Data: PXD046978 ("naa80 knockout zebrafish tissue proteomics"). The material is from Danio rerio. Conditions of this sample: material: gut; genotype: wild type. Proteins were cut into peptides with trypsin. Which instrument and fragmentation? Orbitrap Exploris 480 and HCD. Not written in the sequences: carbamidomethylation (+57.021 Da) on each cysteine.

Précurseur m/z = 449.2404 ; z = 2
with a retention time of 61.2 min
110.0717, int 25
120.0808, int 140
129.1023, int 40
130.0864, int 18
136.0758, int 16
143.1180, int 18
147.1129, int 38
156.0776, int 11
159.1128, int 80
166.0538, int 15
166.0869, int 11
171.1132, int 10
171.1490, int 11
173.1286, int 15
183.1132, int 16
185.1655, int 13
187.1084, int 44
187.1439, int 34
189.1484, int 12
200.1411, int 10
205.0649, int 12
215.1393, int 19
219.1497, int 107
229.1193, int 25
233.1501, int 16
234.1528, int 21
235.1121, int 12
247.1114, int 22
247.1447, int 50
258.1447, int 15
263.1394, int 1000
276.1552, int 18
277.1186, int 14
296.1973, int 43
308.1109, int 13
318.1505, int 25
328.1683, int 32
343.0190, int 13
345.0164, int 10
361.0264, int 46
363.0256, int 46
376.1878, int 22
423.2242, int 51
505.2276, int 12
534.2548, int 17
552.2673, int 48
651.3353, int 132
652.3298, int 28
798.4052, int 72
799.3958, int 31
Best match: VFVEFEK - 0.99
Formula: C44H64N8O12; Intensity explained: 31%; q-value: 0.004; Source protein: Vitellogenin 2 (vtg2, Q1MTC4); Location: 263-269; Taxon: Danio rerio; Neutral mass: 896.466 Da
Fragment ions: {"147.1129": "y(1)", "276.1552": "y(2)", "423.2242": "y(3)", "552.2673": "y(4)", "651.3353": "y(5)", "798.4052": "y(6)", "247.1447": "b(2)", "129.1023": "y(1)-H2O", "130.0864": "y(1)-NH3", "258.1447": "y(2)-H2O", "534.2548": "y(4)-H2O", "219.1497": "a(2)", "376.1878": "internal-FVE", "505.2276": "internal-VEFE", "120.0808": "immonium F"}